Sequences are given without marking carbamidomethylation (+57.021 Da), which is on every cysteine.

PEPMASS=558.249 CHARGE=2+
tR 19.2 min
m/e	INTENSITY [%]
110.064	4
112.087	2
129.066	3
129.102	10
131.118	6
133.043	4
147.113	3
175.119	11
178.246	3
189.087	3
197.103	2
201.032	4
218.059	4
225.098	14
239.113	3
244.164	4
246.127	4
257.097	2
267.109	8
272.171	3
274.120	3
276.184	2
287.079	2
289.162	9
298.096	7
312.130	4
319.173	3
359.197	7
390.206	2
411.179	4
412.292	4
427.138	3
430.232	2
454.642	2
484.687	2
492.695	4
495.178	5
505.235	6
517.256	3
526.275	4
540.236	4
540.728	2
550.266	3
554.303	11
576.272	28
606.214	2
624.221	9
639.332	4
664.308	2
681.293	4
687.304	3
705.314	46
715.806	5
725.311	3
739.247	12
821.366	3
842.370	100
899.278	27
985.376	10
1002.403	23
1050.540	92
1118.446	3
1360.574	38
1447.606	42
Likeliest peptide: LCHEASENR
Certainty: 99%
PTMs: only the fixed ones | Elemental formula: C43H70N16O17S | Calculated mass: 1114.4826 Da | Share of listed intensity explained: 40% | Cleavages seen: 7 of 8 | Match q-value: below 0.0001 | Measured neutral mass: 1114.483 Da | Stretches of unproven order: S6-E7
Labelled peaks: 112.087 is R-NH3 immonium, 133.043 is C(cam) immonium, 175.119 is y1, 246.127 is a2, 274.120 is b2, 289.162 is y2, 411.179 is b3, 427.138 is internal CHE, 492.695 is y8-H2O^2, 505.235 is y4, 576.272 is y5, 687.304 is y6-H2O, 705.314 is y6, 842.370 is y7, 985.376 is y8-NH3, 1002.403 is y8
Apparently also in the isolation window: GCCDECCR (2+, m/z 558.67): 218.059 is b2, 495.178 is y3, 624.221 is y4, 739.247 is y5, 899.278 is y6

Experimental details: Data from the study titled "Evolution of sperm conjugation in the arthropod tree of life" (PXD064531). The study traces how sperm conjugation evolved across arthropods and uses comparative proteomics of spermatostyles (sperm conjugate structures) from true bugs to test for molecular convergence with beetles. Spermatostyles pooled from several males were prepared in two replicate samples per species, each split into four gel slices. Sample conditions: organism: Cuerna striata; material: spermatostyles (pooled from several males); extract: SDS-PAGE gel slice, in-gel tryptic digest; fraction: gel slice 3. The proteins were cleaved with trypsin. The mass spectrometer used for acquisition was Orbitrap Fusion Lumos.